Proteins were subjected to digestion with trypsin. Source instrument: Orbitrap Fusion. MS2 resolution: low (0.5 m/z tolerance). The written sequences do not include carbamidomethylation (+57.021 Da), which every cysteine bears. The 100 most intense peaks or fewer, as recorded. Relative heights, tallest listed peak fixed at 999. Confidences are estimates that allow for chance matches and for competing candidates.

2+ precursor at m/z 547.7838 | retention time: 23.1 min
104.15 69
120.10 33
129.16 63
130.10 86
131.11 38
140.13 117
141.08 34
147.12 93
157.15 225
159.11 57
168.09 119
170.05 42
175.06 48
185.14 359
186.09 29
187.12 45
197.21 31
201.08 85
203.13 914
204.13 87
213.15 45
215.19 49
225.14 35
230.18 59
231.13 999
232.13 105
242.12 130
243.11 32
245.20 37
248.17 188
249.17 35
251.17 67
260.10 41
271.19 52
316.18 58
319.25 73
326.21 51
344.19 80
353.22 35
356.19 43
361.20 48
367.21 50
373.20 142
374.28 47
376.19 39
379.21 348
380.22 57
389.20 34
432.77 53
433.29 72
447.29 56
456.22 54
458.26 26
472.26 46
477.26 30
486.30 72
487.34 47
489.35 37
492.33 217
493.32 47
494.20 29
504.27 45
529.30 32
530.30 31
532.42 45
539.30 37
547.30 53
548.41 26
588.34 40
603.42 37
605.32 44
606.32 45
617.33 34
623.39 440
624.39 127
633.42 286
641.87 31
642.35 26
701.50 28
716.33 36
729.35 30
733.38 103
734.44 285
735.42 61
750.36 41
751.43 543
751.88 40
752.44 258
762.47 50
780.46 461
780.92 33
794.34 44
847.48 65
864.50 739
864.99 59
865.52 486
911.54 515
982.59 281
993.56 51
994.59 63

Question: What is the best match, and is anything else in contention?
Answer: TEIQMIMTK
P(correct): 99%
Runners-up: none in contention

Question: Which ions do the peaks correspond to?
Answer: {"147.12": "y(1)", "248.17": "y(2)", "379.21": "y(3)", "492.33": "y(4)", "623.39": "y(5)", "751.43": "y(6)", "864.50": "y(7)", "993.56": "y(8)", "231.13": "b(2)", "344.19": "b(3)", "472.26": "b(4)", "603.42": "b(5)", "716.33": "b(6)", "129.16": "y(1)-H2O", "130.10": "y(1)-NH3", "230.18": "y(2)-H2O", "361.20": "y(3)-H2O", "605.32": "y(5)-H2O", "606.32": "y(5)-NH3", "733.38": "y(6)-H2O", "734.44": "y(6)-NH3", "213.15": "b(2)-H2O", "326.21": "b(3)-H2O", "203.13": "a(2)", "316.18": "a(3)", "104.15": "imm M", "380.22": "y(3) 13C", "493.32": "y(4) 13C", "624.39": "y(5) 13C", "735.42": "y(6)-NH3 13C"}

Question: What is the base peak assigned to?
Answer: At m/z 231.13 the ion is b(2), which denotes the first 2 residues (TE), charge 1+.

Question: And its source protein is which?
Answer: Histidine kinase (Nmar_1247, A9A1G4), residues 44 to 52.

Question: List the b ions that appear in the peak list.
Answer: b2, b3, b4, b5 and b6.

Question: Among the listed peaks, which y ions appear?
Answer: y1, y2, y3, y4, y5, y6, y7 and y8.